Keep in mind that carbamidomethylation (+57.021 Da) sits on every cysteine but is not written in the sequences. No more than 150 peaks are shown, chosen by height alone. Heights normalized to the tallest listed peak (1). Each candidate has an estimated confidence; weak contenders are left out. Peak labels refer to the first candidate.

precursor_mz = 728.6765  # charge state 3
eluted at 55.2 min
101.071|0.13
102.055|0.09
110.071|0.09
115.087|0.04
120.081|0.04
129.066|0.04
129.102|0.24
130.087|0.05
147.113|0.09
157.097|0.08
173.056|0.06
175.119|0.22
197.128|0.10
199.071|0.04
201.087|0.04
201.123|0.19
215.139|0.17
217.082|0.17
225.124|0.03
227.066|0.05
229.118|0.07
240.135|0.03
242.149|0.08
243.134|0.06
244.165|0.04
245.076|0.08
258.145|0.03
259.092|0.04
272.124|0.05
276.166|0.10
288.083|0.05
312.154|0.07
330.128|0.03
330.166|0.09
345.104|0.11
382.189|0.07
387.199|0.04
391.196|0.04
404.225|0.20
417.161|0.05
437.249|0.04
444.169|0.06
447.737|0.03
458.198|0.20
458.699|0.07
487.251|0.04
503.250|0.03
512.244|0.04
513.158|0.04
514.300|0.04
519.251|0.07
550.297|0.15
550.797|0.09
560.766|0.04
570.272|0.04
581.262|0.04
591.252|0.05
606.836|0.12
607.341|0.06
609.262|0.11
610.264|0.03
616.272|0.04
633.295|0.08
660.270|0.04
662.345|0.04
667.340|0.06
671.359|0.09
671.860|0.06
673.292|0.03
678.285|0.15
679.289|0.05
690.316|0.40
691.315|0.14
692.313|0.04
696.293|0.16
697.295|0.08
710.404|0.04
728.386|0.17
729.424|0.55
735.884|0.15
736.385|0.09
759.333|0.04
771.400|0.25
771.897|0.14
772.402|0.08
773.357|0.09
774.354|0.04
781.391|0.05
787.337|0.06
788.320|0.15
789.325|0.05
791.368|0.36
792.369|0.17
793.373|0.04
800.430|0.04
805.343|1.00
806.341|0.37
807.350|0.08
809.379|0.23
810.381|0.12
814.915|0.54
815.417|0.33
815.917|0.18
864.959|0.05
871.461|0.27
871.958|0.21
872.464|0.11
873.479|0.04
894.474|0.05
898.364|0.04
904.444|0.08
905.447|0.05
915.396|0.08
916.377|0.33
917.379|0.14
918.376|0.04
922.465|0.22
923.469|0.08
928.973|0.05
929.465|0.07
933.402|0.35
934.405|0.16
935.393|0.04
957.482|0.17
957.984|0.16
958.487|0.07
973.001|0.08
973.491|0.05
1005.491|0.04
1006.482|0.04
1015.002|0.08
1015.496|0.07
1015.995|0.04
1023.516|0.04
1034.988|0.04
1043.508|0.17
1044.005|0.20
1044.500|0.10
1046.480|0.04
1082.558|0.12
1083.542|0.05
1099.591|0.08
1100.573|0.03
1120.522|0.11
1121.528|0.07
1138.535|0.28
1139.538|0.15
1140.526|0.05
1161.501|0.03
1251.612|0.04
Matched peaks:
ion	m/z
y1 +R	175.119
y2 +T	276.166
y3 +Q	404.225
y4 +D	519.251
y5 +N	633.295
y6 +G	690.316
y7 +N[Deamidated]	805.343
y8 +Q	933.402
y9 +L	1046.480
y10^2 +D	581.262
b2 +ED	245.076
b5 +VQH	609.262
b6 +S	696.293
b7 +I	809.379
b8 +I	922.465
b9 +T	1023.516
b10 +D	1138.535
b11 +L	1251.612
y3-NH3	387.199
y5-NH3	616.272
y6-NH3	673.292
y7-H2O	787.337
y7-NH3	788.320
y8-H2O	915.396
y8-NH3	916.377
y8-H2O^2	458.198
b2-H2O	227.066
b5-H2O	591.252
b6-H2O	678.285
b7-H2O	791.368
b8-H2O	904.444
b9-H2O	1005.491
b9-NH3	1006.482
b9-H2O^2	503.250
b10-H2O	1120.522
b10-H2O^2	560.766
a1	102.055
a2	217.082
internal N[Deamidated]G	173.056
internal IT-H2O	197.128
internal SI	201.123
internal IT	215.139
internal DL	229.118
internal LQ	242.149
internal ITD-H2O	312.154
internal ITD	330.166
imm Q	101.071
imm H	110.071
y8-H2O^2 iso1	458.699
b5 iso1	610.264
b6-H2O iso1	679.289
y6 iso1	691.315
y6 iso2	692.313
b6 iso1	697.295
y7-NH3 iso1	789.325
b7-H2O iso1	792.369
b7-H2O iso2	793.373
y7 iso1	806.341
y7 iso2	807.350
b7 iso1	810.381
b8-H2O iso1	905.447
y8-NH3 iso1	917.379
y8-NH3 iso2	918.376
b8 iso1	923.469
y8 iso1	934.405
b10-H2O iso1	1121.528
b10 iso1	1139.538
Best candidate: EDVQHSIITDLQN[Deamidated]GNDQTR (very strong)
Modified residues: deamidation on N13
Elemental formula: C88H142N28O37
Precursor error: -0.6 ppm
Share of listed intensity explained: 53%
Protein's organism: Homo sapiens
Order taken from the database: E1-D2, V3-H5

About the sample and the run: Taxon: Homo sapiens. The peptides come from proteins digested with trypsin. Spectra were acquired by HCD fragmentation; the instrument was Q Exactive Plus.